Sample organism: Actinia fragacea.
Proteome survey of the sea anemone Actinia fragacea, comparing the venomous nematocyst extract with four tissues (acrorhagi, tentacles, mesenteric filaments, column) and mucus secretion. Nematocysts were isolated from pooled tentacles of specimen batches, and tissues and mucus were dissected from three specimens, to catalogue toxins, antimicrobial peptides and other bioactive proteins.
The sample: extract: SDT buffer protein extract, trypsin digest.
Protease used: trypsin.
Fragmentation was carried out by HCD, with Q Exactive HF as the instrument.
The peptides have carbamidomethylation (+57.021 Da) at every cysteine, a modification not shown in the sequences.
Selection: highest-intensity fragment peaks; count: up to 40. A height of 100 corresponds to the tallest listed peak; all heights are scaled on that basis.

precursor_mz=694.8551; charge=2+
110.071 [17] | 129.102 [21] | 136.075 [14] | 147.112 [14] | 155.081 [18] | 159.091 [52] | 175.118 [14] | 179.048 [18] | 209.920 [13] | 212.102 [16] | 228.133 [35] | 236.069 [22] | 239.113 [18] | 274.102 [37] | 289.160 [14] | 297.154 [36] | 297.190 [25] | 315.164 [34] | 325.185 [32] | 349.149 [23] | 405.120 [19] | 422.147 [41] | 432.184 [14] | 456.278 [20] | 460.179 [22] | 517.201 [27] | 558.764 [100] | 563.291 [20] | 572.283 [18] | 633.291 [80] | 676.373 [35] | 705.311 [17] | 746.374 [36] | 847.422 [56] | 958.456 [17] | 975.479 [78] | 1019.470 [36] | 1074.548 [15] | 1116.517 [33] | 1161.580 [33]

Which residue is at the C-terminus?
That is arginine (R).

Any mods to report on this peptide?
Nope.

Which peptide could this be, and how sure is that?
INSVQTIGSAENR, probability 0.99

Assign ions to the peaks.
175.118 → y1
228.133 → b2
289.160 → y2
297.154 → b3-H2O
315.164 → b3
572.283 → y11-H2O²⁺
633.291 → y6
746.374 → y7
847.422 → y8
958.456 → y9-NH3
975.479 → y9
1074.548 → y10
1161.580 → y11

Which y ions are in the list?
y1, y2, y6, y7, y8, y9, y10 and y11.

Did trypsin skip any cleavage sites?
There are none.

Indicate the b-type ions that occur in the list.
b2 and b3.